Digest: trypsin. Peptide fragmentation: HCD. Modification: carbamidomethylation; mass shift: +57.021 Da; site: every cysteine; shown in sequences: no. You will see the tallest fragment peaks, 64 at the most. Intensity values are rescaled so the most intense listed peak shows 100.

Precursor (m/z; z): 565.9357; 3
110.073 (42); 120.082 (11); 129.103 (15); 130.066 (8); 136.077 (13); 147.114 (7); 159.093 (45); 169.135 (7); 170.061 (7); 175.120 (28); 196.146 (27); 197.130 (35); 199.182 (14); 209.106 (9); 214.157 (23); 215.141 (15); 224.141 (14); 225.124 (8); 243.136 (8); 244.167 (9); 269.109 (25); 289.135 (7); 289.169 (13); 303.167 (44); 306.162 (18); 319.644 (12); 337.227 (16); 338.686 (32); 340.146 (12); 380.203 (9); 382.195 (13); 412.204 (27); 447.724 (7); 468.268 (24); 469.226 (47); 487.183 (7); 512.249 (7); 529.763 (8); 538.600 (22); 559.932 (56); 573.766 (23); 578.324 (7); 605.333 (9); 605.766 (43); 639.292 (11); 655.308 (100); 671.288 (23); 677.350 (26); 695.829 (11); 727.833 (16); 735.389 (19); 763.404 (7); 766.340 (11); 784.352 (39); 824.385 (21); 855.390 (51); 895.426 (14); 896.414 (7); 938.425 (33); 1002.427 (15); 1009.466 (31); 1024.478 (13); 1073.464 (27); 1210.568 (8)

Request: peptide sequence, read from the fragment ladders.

Given a precursor m/z of 565.9357 and a charge of 3+, the neutral mass equals 1694.785 Da.

y ladder (C-terminus first), start = water + proton (19.018):
y1 175.120: +156.102 = R
y2 306.162: +131.042 = M
y3 469.226: +163.064 = Y
y4 655.308: +186.082 = W
y5 784.352: +129.044 = E
y6 855.390: +71.038 = A
y7 1002.427: +147.037 = M(+15.99)
y8 1073.464: +71.037 = A
Step from the final y ion to the whole peptide (MH+): 622.33 = residues left unassigned

That gives <622.33>AM(ox)AEWYMR; these steps do not settle the rest.

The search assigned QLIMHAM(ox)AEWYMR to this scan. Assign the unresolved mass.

QLIMH accounts for the 622.33 gap (calc. 622.326).
Its calculated mass is 1694.773 Da, and the precursor gives 1694.785.

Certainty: 0.99
Assignments:
H immonium: 110.073
Y immonium: 136.077
W immonium: 159.093
y1: 175.120
internal HA: 209.106
a2: 214.157
b2-H2O: 224.141
b2-NH3: 225.124
internal MH: 269.109
y2-NH3: 289.135
b5-H2O(2+): 303.167
y2: 306.162
y4-NH3(2+): 319.644
b3-H2O: 337.227
b6-H2O(2+): 338.686
internal MHA: 340.146
internal IMH: 382.195
b7-H2O(2+): 412.204
b8-H2O(2+): 447.724
b4-H2O: 468.268
y3: 469.226
internal MHAM(ox): 487.183
b9-H2O(2+): 512.249
parent-H2O(3+): 559.932
y9-CH4SO(2+): 573.766
b5-H2O: 605.333
y9(2+): 605.766
y4: 655.308
y10(2+): 671.288
b6-NH3: 677.350
b11(2+): 695.829
y11(2+): 727.833
y5-H2O: 766.340
y5: 784.352
b7-NH3: 824.385
y6: 855.390
b8-NH3: 895.426
y7-CH4SO: 938.425
y7: 1002.427
y8-CH4SO: 1009.466
b9-NH3: 1024.478
y8: 1073.464